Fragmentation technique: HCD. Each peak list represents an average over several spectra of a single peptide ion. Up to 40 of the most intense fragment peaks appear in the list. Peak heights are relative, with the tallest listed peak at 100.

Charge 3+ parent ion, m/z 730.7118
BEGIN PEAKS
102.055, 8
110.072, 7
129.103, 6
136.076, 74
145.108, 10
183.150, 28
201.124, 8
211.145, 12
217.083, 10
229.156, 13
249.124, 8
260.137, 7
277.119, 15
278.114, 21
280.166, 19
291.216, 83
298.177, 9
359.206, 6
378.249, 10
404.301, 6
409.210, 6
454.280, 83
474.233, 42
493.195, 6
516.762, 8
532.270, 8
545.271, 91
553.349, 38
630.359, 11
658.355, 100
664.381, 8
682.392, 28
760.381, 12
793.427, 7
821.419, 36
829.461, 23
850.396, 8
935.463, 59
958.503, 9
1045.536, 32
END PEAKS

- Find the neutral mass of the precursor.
  Mass (neutral) 2189.114 Da, computed as (m/z − 1.00728) × 3.

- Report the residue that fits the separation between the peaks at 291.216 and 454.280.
  The gap is 163.064, which matches tyrosine (Y), residue mass 163.063.

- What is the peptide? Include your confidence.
  [+144.1021]-DVDALYNPLSEFEVYK[+144.1021], almost certain

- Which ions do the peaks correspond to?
  102.055 is immonium E, 136.076 is immonium Y, 145.108 is cleaved tag, 183.150 is int(PL-CO), 201.124 is int(LS), 211.145 is int(PL), 217.083 is int(SE), 249.124 is int(EF-CO), 260.137 is b1, 277.119 is int(EF), 278.114 is int(YN), 280.166 is int(PLS-H2O), 291.216 is y1, 298.177 is int(PLS), 359.206 is b2, 454.280 is y2, 474.233 is b3, 493.195 is int(SEFE), 545.271 is b4, 553.349 is y3, 630.359 is a5, 658.355 is b5, 664.381 is y4-H2O, 682.392 is y4, 793.427 is a6, 821.419 is b6, 829.461 is y5, 935.463 is b7, 958.503 is y6, 1045.536 is y7

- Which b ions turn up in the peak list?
  b1, b2, b3, b4, b5, b6 and b7.